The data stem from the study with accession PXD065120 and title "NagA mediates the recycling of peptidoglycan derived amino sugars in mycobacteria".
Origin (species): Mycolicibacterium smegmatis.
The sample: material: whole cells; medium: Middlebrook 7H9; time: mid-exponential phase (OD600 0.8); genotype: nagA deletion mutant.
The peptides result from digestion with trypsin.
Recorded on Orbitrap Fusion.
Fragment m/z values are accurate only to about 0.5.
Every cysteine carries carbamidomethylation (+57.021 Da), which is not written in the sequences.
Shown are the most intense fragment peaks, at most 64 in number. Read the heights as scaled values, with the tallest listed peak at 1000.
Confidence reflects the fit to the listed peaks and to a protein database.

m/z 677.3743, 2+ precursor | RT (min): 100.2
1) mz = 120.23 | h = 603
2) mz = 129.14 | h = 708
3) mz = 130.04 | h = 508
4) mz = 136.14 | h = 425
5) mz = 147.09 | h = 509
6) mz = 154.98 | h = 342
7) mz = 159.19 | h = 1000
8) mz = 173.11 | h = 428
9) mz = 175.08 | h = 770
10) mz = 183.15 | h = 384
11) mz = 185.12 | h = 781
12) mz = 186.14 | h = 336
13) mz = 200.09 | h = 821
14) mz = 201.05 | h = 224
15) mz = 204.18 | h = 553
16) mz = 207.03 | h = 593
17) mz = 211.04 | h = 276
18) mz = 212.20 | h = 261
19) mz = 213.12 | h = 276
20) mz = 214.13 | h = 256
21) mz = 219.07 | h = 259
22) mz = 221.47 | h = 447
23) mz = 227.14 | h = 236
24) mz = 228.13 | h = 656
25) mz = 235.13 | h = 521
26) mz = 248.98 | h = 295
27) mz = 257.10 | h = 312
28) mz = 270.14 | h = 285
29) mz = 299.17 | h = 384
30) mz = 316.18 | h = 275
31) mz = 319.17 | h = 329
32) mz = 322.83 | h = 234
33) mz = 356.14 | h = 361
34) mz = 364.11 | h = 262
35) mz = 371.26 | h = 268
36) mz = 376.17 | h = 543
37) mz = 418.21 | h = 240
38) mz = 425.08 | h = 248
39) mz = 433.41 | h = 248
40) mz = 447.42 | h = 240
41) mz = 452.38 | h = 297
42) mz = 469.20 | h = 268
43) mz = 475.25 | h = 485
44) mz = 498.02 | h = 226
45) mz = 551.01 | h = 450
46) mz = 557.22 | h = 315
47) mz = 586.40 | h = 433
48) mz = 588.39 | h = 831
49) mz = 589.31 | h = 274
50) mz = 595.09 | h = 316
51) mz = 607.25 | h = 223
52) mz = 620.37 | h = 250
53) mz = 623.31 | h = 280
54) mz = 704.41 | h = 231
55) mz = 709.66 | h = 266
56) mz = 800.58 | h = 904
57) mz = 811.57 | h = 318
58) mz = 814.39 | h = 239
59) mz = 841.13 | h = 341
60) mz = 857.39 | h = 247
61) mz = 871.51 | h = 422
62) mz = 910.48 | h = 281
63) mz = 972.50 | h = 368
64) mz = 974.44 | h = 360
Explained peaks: 147.09: y1, 204.18: y2, 319.17: y3, 376.17: y4, 475.25: y5, 588.39: y6, 800.58: y8, 871.51: y9, 972.50: y10, 235.13: b2, 129.14: y1-H2O, 364.11: b3-H2O, 207.03: a2, 589.31: y6 13C
Ranking:
- FSFTALVIVGDGK [0.99]
PTMs: none | Monoisotopic mass: 1352.7340 Da | Mass error: +0.0 ppm | Share of listed intensity explained: 29% | Cleavages seen: 10 of 12 | Organism: Mycolicibacterium smegmatis | Neutral mass: 1352.734 Da | Residues the ladder does not order: F1-S2, L6-V7